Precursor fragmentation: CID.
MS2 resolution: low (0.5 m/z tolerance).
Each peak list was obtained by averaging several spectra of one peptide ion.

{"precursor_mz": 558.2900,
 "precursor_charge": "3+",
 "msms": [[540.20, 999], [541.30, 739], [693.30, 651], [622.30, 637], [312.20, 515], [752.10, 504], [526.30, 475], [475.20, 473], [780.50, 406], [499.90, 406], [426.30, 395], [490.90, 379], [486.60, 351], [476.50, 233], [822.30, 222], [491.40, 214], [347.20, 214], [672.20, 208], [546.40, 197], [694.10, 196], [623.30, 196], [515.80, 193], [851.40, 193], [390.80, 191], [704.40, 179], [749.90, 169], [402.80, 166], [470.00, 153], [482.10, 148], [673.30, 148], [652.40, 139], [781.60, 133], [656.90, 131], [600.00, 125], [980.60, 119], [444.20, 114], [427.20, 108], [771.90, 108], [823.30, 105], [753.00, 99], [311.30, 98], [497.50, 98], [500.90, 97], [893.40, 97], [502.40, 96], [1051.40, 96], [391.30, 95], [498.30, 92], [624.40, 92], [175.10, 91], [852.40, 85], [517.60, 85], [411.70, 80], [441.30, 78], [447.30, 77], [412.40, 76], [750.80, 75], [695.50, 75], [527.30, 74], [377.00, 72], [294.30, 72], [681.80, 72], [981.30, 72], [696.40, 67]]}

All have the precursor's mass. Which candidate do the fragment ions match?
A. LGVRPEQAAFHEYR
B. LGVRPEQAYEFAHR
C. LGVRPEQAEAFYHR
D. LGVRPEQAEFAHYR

It's C: LGVRPEQAEAFYHR. Matched b and y fragment ions: 13 for A, 15 for B, 25 for C and 20 for D.

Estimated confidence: high
Peak labels:
175.10: y(1)
312.20: y(2)
347.20: y(5)++
390.80: b(7)++
411.70: y(6)++
426.30: b(4) or b(8)++
447.30: y(7)++
475.20: y(3)
490.90: b(9)++
502.40: y(8)-H2O++
526.30: b(10)++
600.00: b(11)++
622.30: y(4)
623.30: y(4) iso1
652.40: b(6)
681.80: b(12)++
693.30: y(5)
749.90: b(13)++
752.10: y(12)++
780.50: y(13)++ or b(7)
822.30: y(6)
823.30: y(6) iso1
851.40: b(8)
852.40: b(8) iso1
893.40: y(7)
980.60: b(9)
1051.40: b(10)